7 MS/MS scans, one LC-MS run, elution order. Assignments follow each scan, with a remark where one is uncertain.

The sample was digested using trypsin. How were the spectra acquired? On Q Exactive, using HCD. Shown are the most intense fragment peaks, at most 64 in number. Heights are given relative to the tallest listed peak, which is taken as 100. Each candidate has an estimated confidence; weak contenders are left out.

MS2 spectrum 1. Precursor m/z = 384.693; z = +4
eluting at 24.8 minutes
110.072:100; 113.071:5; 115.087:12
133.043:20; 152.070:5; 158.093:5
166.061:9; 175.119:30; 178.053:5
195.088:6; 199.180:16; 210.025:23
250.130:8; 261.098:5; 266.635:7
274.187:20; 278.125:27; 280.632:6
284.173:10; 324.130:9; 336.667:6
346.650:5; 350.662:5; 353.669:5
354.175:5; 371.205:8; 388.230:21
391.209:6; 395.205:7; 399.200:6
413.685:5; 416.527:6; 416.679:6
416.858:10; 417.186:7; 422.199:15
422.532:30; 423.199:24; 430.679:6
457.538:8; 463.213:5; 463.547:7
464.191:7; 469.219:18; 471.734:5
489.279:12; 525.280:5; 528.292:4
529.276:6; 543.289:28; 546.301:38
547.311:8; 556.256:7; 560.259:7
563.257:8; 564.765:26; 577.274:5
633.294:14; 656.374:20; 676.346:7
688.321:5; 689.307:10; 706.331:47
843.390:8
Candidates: no reliable match

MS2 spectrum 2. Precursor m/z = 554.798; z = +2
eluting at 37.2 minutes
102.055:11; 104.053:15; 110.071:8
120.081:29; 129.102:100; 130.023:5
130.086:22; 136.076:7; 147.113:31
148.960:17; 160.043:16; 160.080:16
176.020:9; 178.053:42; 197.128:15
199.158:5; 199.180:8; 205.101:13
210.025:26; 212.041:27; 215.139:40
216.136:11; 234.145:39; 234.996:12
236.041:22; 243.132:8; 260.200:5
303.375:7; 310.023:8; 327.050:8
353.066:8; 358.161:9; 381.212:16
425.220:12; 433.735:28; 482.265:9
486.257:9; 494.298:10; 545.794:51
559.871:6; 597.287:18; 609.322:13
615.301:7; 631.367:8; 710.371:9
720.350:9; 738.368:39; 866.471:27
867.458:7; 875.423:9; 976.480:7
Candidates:
  ELKEDLFSK [99%]
Assignments: 102.055 -> a1, 120.081 -> imm. F, 129.102 -> y1-H2O, 130.086 -> y1-NH3, 147.113 -> y1, 215.139 -> a2, 216.136 -> y2-H2O, 234.145 -> y2, 243.132 -> b2, 358.161 -> int EDL, 381.212 -> y3, 425.220 -> y7-NH3^2+, 433.735 -> y7^2+, 482.265 -> b4-H2O, 486.257 -> int LKED, 494.298 -> y4, 545.794 -> p-H2O^2+, 597.287 -> b5-H2O, 609.322 -> y5, 615.301 -> b5, 710.371 -> b6-H2O, 720.350 -> y6-H2O, 738.368 -> y6, 866.471 -> y7

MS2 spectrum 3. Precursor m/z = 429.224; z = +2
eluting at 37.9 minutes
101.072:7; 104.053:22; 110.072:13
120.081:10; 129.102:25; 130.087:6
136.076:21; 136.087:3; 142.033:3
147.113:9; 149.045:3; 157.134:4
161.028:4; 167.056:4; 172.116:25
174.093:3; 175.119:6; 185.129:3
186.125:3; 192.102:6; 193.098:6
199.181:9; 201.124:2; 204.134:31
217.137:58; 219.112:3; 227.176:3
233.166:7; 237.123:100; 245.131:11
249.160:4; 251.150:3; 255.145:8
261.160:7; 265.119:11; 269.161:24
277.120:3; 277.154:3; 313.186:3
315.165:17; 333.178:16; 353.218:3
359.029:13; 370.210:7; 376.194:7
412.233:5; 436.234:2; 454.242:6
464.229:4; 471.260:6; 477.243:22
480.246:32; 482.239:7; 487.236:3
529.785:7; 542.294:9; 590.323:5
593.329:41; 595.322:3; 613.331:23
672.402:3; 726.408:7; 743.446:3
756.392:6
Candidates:
  TYIFEGK [98%]
Assignments: 120.081 -> imm. F, 129.102 -> y1-H2O, 130.087 -> y1-NH3, 136.076 -> imm. Y, 147.113 -> y1, 186.125 -> y2-H2O, 204.134 -> y2, 233.166 -> int IF-CO, 237.123 -> a2, 249.160 -> int YI-CO, 261.160 -> int IF, 265.119 -> b2, 277.120 -> int FE, 277.154 -> int YI, 315.165 -> y3-H2O, 333.178 -> y3, 480.246 -> y4, 593.329 -> y5, 756.392 -> y6

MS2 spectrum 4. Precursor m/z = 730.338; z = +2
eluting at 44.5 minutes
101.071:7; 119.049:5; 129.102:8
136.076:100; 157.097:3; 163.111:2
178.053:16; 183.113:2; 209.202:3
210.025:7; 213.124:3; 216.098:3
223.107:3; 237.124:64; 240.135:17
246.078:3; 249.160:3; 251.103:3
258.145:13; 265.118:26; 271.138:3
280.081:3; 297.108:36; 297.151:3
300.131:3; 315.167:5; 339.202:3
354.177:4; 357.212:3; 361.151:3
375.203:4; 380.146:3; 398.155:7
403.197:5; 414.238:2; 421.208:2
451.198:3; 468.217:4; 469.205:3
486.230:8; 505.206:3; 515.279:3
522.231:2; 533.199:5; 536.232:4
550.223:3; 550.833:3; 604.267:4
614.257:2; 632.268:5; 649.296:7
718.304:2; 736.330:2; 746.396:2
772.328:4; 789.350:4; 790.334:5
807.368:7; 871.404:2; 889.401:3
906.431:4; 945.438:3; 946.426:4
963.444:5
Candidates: unassigned

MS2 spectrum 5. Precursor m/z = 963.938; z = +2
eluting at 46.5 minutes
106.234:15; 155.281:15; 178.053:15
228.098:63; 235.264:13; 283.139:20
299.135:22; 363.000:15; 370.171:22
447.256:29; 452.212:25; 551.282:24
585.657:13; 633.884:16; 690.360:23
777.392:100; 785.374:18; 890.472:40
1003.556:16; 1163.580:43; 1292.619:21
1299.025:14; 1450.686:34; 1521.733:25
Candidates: none found

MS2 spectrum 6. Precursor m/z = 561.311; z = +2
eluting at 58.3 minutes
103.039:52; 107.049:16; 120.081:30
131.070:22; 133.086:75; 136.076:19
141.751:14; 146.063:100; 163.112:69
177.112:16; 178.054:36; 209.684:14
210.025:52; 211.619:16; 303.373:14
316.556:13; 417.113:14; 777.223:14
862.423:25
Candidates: no reliable match

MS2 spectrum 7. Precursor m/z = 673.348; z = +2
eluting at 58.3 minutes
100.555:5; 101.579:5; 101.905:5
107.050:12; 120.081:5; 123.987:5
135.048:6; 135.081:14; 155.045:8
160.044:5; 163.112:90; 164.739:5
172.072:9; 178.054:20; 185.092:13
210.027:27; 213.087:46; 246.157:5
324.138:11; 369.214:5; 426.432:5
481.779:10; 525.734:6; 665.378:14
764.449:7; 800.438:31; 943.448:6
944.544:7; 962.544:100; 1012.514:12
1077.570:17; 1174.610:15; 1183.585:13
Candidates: no peptide assigned